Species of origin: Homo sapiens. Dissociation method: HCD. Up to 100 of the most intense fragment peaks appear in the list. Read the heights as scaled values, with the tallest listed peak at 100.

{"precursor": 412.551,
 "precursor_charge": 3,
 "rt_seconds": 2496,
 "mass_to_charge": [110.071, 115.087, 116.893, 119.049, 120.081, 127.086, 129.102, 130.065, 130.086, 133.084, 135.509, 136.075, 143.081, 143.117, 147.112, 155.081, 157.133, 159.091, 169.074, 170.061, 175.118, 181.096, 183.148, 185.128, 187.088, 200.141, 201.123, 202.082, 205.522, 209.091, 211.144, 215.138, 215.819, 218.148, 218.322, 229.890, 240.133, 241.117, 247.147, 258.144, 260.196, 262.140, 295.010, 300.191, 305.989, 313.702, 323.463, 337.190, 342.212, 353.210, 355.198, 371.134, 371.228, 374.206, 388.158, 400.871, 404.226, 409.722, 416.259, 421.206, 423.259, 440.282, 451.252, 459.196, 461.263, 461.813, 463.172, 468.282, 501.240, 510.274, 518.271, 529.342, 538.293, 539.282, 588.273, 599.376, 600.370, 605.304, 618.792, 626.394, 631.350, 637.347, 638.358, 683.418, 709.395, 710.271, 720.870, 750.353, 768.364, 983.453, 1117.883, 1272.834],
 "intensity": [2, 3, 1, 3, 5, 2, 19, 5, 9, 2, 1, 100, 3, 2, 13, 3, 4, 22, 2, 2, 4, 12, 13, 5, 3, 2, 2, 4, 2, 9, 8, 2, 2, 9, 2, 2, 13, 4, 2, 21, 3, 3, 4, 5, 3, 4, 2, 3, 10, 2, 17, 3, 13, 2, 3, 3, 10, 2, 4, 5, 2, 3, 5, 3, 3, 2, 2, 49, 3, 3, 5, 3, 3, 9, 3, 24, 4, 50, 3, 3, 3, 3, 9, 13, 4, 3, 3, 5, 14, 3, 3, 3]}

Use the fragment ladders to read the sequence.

Precursor record: m/z 412.551 | charge 3+ | neutral mass 1234.631 Da.

y ions in order from the C-terminus, measured from water plus a proton (19.018):
y1 147.112: +128.094 = K
y2 218.148: +71.036 = A
y3 404.226: +186.078 = W
y4 518.271: +114.045 = N
y5 605.304: +87.033 = S
y6 768.364: +163.060 = Y
The whole peptide (MH+) lies 467.27 above the last y ion, matching an unread stretch

b series, N-terminal end first, starting from the mass of a proton (1.007):
b2 258.144: +257.137 = possibly E + K, or R + T
b3 355.198: +97.054 = P
b4 468.282: +113.084 = L/I
b5 631.350: +163.068 = Y

That gives [257.137 Da]PLYSNWAK; these steps do not settle the rest. I and L are not distinguished.

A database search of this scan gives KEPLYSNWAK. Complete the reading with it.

257.137 = KE (calculated 257.138)
Peptide mass: 1234.635 Da (calculated).

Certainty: confident, 99%
Fragment ions: 136.08 [imm. Y], 605.30 [y5], 468.28 [b4], 159.09 [imm. W], 258.14 [b2], 129.10 [y1-H2O], 355.20 [b3], 768.36 [y6], 240.13 [b2-H2O], 147.11 [y1], 183.15 [PL-CO internal], 404.23 [y3], 218.15 [y2], 130.09 [y1-NH3], 211.14 [PL internal], 518.27 [y4], 750.35 [y6-H2O], 451.25 [b4-NH3], 202.08 [SN internal], 241.12 [b2-NH3], 388.16 [SNW internal], 631.35 [b5], 588.27 [y5-NH3], 459.20 [SNWA internal], 501.24 [y4-NH3], 440.28 [a4], 337.19 [b3-H2O], 374.21 [PLY internal], 200.14 [y2-H2O], 201.12 [y2-NH3]